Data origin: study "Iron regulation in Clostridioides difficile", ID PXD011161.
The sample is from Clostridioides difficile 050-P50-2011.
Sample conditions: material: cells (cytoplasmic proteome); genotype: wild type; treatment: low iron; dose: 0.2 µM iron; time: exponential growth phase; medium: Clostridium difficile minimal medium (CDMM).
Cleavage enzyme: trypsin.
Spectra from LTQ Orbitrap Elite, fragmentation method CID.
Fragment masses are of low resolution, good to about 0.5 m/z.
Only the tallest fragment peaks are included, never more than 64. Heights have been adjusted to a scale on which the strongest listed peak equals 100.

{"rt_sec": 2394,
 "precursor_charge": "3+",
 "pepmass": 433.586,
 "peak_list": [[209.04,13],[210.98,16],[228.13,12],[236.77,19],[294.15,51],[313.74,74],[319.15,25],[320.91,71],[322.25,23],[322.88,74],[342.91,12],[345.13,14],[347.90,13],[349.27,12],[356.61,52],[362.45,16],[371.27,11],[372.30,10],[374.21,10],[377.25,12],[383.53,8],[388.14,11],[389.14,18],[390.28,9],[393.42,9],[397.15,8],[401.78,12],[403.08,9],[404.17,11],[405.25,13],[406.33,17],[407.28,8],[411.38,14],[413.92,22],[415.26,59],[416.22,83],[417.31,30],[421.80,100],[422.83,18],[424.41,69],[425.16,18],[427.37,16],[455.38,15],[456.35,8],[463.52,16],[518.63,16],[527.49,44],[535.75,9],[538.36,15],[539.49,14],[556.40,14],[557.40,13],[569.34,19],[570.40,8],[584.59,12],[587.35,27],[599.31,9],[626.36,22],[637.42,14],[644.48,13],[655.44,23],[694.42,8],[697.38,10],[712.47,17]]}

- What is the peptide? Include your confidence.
  INQVTVGPTITR (very strong, 99%)

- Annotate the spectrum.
  b2	228.13
y5++	294.15
y6++	322.88
b7++	356.61
y3-H2O	371.27
b8++	405.25
b4	455.38
b5-H2O	538.36
b5	556.40
y5-H2O	569.34
y5	587.35
y6	644.48
b6	655.44
b7	712.47

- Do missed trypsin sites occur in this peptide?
  Zero missed sites.

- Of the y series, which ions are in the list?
  y5 and y6.

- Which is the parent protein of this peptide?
  DNA translocase FtsK (KRQ00_000517, A0A9P3U0Q1), residues 379 to 390; the same sequence is also encoded elsewhere (other genes: 2).